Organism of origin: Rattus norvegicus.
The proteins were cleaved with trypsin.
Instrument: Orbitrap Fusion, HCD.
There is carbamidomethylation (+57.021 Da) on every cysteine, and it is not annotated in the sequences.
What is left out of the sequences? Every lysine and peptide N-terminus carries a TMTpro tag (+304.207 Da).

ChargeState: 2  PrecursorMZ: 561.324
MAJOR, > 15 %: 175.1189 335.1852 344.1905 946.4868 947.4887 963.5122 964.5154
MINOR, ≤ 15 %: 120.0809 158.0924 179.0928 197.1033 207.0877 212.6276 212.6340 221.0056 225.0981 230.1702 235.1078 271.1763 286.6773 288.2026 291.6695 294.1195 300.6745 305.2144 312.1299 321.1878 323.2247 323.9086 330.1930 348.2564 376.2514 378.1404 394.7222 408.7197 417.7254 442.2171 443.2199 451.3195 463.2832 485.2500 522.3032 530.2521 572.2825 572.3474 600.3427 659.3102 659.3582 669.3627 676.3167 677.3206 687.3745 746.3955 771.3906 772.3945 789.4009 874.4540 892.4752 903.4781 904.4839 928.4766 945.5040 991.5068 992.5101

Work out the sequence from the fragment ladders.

Precursor m/z 561.324 at 2+ works out to 1120.633 Da neutral mass.

The y series goes from the C-terminus, and its starting value is water plus a proton (19.018):
y1 175.1189: +156.1011 = R
y2 288.2026: +113.0837 = L/I
y4 522.3032: +234.1006 = perhaps A + Y, or F + S, or H + P (order unknown)
y5 659.3582: +137.0550 = H
y6 746.3955: +87.0373 = S
From the last y ion to the whole peptide (MH+): 375.25 = A with the terminal +304.21

b series, N-terminal residue first, counted from a proton (1.007):
b1 376.2514: +375.2441 = A with the terminal +304.21
b2 463.2832: +87.0318 = S
b3 600.3427: +137.0595 = H
b4 687.3745: +87.0318 = S
Interval from the last b ion to the full peptide (MH+ less H2O): 416.26 = a gap of unknown composition

Joining the ladders at b 687.3745 and y 288.2026: 147.07 = F

The matching sequence is ASHSFLR, which has a calculated mass of 1120.631 Da. The masses do not tell L from I, so that choice is not read from the ladders.

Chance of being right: 0.99
Fragment assignments: 120.0809 is immonium F, 158.0924 is y1-NH3, 175.1189 is y1, 271.1763 is y2-NH3, 288.2026 is y2, 294.1195 is int SHS-H2O, 305.2144 is cleaved tag, 312.1299 is int SHS, 335.1852 is b4-H2O(2+), 344.1905 is b4(2+), 348.2564 is a1, 376.2514 is b1, 408.7197 is b5-H2O(2+), 417.7254 is b5(2+), 463.2832 is b2, 485.2500 is int HSFL, 522.3032 is y4, 572.3474 is a3, 600.3427 is b3, 659.3582 is y5, 669.3627 is b4-H2O, 687.3745 is b4, 746.3955 is y6